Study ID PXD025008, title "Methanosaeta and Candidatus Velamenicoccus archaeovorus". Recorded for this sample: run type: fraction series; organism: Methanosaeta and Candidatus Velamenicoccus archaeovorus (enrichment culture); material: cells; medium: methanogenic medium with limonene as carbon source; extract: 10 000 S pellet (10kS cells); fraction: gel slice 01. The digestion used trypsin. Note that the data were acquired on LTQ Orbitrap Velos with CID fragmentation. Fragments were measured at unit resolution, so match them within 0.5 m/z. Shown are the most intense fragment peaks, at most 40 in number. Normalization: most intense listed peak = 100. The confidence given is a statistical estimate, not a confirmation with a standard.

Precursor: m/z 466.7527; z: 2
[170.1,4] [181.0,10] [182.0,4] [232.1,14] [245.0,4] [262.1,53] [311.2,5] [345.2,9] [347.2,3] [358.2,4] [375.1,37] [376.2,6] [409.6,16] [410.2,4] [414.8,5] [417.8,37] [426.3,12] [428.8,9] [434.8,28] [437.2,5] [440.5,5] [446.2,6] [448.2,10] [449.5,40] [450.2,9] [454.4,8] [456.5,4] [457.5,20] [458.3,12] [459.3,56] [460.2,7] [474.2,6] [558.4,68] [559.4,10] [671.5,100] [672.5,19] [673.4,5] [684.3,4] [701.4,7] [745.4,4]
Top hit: NM(+15.99)LVNLGR (confidence 0.99)
Elemental formula: C38H69N13O12S
Calculated monoisotopic mass: 931.4909 Da
Assignments:
232.1,y2
245.0,b2-NH3
262.1,b2
345.2,y3
347.2,a3
358.2,b3-NH3
375.1,b3
376.2,b3+i
409.6,y7(2+)
446.2,a4
459.3,y4
460.2,y4+i
474.2,b4
558.4,y5
559.4,y5+i
671.5,y6
672.5,y6+i
684.3,b6-NH3
701.4,b6